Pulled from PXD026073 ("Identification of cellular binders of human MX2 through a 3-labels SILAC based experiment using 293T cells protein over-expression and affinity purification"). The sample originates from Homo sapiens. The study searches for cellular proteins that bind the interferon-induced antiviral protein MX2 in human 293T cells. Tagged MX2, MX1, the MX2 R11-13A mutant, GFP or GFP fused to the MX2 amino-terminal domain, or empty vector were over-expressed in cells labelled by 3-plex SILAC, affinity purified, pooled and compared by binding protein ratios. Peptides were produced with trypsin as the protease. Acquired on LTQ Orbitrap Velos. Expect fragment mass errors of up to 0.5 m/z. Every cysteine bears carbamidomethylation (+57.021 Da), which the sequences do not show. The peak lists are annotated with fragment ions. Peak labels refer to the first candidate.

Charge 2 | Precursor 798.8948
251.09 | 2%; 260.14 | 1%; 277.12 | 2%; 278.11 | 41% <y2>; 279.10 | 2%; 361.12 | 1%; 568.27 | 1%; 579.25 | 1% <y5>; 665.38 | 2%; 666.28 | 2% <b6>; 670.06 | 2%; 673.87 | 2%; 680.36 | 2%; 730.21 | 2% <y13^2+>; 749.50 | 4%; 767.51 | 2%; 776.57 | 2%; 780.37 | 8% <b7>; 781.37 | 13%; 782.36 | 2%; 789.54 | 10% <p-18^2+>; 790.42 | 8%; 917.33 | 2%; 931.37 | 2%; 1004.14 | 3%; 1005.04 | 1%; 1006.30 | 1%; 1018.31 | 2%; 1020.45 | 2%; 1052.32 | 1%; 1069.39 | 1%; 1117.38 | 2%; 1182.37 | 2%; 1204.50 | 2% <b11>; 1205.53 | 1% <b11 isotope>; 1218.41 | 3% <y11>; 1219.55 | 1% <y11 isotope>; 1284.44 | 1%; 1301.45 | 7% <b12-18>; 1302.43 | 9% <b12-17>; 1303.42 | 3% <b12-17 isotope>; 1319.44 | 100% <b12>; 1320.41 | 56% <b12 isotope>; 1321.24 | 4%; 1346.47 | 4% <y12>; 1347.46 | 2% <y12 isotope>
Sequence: HLQTGENHTSVDPR[Label:13C(6)]
Confidence: 99%
Taxon: Homo sapiens; Neutral mass: 1595.775 Da; Residues whose order the peaks leave open: T4-E6, H8-T9, S10-V11, P13-R14